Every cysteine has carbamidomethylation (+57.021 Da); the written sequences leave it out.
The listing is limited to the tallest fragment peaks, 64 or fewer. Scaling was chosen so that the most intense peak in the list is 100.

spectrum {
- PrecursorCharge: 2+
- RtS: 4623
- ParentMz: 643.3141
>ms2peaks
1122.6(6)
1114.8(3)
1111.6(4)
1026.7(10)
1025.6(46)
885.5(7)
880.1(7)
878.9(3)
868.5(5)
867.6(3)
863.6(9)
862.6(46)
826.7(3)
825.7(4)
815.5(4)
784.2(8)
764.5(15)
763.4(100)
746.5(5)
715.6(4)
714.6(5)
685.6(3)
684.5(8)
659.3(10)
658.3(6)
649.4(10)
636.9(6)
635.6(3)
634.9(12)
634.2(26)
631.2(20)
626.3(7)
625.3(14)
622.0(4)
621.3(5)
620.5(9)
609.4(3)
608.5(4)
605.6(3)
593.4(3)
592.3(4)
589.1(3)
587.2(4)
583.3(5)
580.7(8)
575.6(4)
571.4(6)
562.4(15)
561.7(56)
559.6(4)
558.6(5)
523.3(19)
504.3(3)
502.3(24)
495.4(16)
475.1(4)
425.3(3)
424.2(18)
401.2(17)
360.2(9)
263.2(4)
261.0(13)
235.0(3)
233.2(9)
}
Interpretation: YPYVNFTPER - high
Elemental formula: C61H84N14O17
Calculated mass: 1284.6139 Da
Precursor mass error: -0.2 ppm
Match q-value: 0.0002
Source protein: Uncharacterized ABC transporter ATP-binding protein YkpA (ykpA, O31716)
Observed mass: 1284.614 Da
Ions assigned:
m/z 233.2: a2
m/z 261.0: b2
m/z 401.2: y3
m/z 424.2: b3
m/z 425.3: b3 iso1
m/z 495.4: a4
m/z 502.3: y4
m/z 523.3: b4
m/z 561.7: y9++
m/z 634.2: precursor-H2O++
m/z 649.4: y5
m/z 763.4: y6
m/z 764.5: y6 iso1
m/z 784.2: b6
m/z 862.6: y7
m/z 863.6: y7 iso1
m/z 867.6: b7-H2O
m/z 868.5: b7-NH3
m/z 885.5: b7
m/z 1025.6: y8
m/z 1026.7: y8 iso1
m/z 1111.6: b9
m/z 1122.6: y9

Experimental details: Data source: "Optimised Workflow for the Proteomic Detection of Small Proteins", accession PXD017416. Sample species: Bacillus subtilis subsp. subtilis str. 168. Conditions of this sample: strain: 168 trp+; material: cells; extract: trypsin digest; method: LTQ Orbitrap Elite, CID. The enzyme used for digestion was trypsin. Fragmentation used: CID. Fragments were measured at unit resolution, so match them within 0.5 m/z.